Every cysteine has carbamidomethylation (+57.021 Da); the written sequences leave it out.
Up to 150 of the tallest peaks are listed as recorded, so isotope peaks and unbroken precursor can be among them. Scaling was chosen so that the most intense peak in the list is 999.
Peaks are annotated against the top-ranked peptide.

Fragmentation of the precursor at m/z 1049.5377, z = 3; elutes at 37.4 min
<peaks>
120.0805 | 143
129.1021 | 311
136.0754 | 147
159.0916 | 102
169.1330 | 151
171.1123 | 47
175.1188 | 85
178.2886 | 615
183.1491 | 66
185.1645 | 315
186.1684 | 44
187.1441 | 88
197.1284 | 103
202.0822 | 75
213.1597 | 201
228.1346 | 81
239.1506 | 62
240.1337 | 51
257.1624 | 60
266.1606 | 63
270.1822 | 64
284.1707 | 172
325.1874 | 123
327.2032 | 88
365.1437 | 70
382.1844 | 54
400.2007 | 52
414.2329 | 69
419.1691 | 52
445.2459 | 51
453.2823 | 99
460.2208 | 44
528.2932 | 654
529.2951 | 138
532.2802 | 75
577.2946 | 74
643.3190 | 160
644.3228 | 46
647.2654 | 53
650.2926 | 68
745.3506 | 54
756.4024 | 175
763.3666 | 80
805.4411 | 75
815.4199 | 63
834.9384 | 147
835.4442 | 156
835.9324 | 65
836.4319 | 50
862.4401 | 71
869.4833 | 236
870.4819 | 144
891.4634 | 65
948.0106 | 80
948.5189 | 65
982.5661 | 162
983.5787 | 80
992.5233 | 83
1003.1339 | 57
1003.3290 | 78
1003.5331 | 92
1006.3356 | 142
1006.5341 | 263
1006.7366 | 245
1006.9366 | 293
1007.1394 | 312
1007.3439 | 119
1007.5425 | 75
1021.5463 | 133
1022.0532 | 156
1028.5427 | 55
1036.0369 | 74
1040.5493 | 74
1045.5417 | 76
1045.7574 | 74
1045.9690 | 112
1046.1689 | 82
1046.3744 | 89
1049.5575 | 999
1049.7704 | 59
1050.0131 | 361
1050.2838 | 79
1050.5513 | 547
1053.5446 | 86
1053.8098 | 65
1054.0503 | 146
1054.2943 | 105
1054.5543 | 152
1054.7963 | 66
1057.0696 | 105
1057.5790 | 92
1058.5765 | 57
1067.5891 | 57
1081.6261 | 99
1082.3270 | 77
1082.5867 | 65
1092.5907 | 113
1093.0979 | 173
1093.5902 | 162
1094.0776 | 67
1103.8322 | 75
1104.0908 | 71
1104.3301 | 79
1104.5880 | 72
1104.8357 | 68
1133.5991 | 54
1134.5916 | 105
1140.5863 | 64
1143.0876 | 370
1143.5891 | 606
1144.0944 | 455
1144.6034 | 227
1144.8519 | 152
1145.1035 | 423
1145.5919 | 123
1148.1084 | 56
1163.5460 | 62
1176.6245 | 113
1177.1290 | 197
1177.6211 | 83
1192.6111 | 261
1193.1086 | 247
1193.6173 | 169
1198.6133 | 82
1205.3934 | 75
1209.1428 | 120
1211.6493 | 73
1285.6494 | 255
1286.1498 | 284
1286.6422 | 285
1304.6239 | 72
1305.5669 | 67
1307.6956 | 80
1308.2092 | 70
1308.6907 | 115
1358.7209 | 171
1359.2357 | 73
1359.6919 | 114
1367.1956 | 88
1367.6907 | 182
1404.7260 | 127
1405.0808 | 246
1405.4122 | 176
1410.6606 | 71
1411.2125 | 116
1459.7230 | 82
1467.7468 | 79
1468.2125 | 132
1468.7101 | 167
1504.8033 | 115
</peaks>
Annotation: 120.0805 immonium F, 129.1021 y1-H2O, 136.0754 immonium Y, 159.0916 immonium W, 185.1645 a2, 186.1684 a2 M+1, 213.1597 b2, 266.1606 y2-H2O, 284.1707 y2, 327.2032 b3, 365.1437 int. NSY, 382.1844 int. PFH, 414.2329 b4, 528.2932 y4, 529.2951 y4 M+1, 577.2946 b5, 643.3190 y5, 644.3228 y5 M+1, 745.3506 b6-H2O, 756.4024 y6, 763.3666 b6, 862.4401 b7, 869.4833 y7, 870.4819 y7 M+1, 982.5661 y8, 992.5233 y16²⁺, 1081.6261 y9, 1143.0876 y19²⁺, 1143.5891 y19²⁺ M+1, 1144.0944 y19²⁺ M+2, 1144.6034 y19²⁺ M+3, 1163.5460 b10, 1192.6111 y20²⁺, 1193.1086 y20²⁺ M+1, 1193.6173 y20²⁺ M+2, 1285.6494 y21²⁺, 1286.1498 y21²⁺ M+1, 1286.6422 y21²⁺ M+2, 1367.1956 y22²⁺, 1367.6907 y22²⁺ M+1, 1467.7468 y24²⁺, 1504.8033 y12
ID: VLNSYWVGEDSTYKFFEVILIDPFHK
Match confidence: 99%
Mods: none; Monoisotopic mass: 3145.5801 Da; Bonds covered: 15 of 25; Source protein: Large ribosomal subunit protein eL15 (Rpl15, Q9CZM2); Location: 115-140; Protein's organism: Mus musculus; Residues whose order the peaks leave open: V1-L2, G8-D10, S11-K14, F15-E17, P23-F24, H25-K26

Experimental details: Biological source: Mus musculus. The sample: material: chromatoid body from testis; genotype: control (Smg6 floxed, Ngn3-Cre negative); extract: DDX4 immunoprecipitation (chromatoid body isolation). Cleavage enzyme: trypsin. Fragment spectra were generated by HCD and measured on LTQ Orbitrap Elite.